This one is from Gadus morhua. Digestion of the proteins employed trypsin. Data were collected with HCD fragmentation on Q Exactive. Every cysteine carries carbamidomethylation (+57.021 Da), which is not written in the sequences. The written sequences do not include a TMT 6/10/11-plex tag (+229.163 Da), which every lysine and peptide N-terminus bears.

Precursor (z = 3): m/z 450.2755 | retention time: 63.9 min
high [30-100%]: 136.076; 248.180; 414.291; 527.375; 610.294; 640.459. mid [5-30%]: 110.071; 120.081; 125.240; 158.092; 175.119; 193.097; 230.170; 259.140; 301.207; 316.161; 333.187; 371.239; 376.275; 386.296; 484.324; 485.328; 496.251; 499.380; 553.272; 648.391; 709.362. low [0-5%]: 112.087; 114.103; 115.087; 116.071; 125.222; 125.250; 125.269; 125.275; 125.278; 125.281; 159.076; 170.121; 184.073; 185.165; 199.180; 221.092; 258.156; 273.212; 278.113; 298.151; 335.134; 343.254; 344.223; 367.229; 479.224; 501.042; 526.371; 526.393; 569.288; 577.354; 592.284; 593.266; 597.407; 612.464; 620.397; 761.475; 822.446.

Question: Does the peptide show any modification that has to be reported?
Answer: No modification to report.

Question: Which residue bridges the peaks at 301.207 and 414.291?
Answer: Gap of 113.084 observed, consistent with residue mass 113.084 for leucine or isoleucine (L/I).

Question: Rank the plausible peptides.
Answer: ALILVGGYGTR
Confidence in the match: high

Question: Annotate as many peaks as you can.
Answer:
175.119 → y_1+ +R
333.187 → y_3+ +GT
496.251 → y_4+ +Y
553.272 → y_5+ +G
610.294 → y_6+ +G
709.362 → y_7+ +V
822.446 → y_8+ +L
301.207 → b_1+ +A
414.291 → b_2+ +L
527.375 → b_3+ +I
640.459 → b_4+ +L
158.092 → y_1-NH3+
258.156 → y_2-H2O+
259.140 → y_2-NH3+
316.161 → y_3-NH3+
479.224 → y_4-NH3+
592.284 → y_6-H2O+
593.266 → y_6-NH3+
273.212 → a_1+
386.296 → a_2+
499.380 → a_3+
612.464 → a_4+
159.076 → internal-GT
193.097 → internal-GY-CO
221.092 → internal-GY
278.113 → internal-GGY
335.134 → internal-GGYG
112.087 → imm(R-NH3)
136.076 → imm(Y)
230.170 → cleaved tag

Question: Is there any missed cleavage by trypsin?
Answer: None.

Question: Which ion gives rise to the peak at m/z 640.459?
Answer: m/z 640.459 is identified as b_4+, representing the first 4 residues (ALIL), charge 1+.